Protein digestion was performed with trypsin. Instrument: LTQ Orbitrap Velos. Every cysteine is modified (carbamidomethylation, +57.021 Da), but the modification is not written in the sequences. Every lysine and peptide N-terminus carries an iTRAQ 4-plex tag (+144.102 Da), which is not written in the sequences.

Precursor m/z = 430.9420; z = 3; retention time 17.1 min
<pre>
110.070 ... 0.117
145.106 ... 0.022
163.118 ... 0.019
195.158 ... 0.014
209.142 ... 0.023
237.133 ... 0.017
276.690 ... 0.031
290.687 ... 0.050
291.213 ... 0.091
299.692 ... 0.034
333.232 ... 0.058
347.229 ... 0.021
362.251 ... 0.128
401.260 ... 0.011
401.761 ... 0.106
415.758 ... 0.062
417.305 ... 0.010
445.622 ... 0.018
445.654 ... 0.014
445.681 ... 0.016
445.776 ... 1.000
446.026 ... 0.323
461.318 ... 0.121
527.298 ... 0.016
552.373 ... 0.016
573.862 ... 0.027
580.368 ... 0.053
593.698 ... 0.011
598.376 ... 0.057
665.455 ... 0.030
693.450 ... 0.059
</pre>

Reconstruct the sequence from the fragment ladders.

A precursor at m/z 430.9420 with charge 3+ means a neutral mass of 1289.804 Da.

Reading the y ions from the C-terminus, with water plus a proton (19.018) as the start:
y1 291.213: +272.195 = K(+144.10)
y2 362.251: +71.038 = A
y3 461.318: +99.067 = V
y4 598.376: +137.058 = H
From the last y ion to the whole peptide (MH+): 692.44 = a stretch of undetermined residues

Here is the b series, read from the N-terminus and starting from a proton (1.007):
b1 417.305: +416.298 = K(+144.10) with the terminal +144.10
b2 580.368: +163.063 = Y
b3 693.450: +113.082 = L/I

Calculated mass 1289.819 Da; matched peptide KYIHVAK. The ladders do not distinguish L from I.

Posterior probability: 90%
Assignments:
110.070 imm(H)
290.687 b2(2+)
291.213 y1
299.692 y4(2+)
347.229 b3(2+)
362.251 y2
415.758 b4(2+)
417.305 b1
461.318 y3
552.373 a2
580.368 b2
598.376 y4
665.455 a3
693.450 b3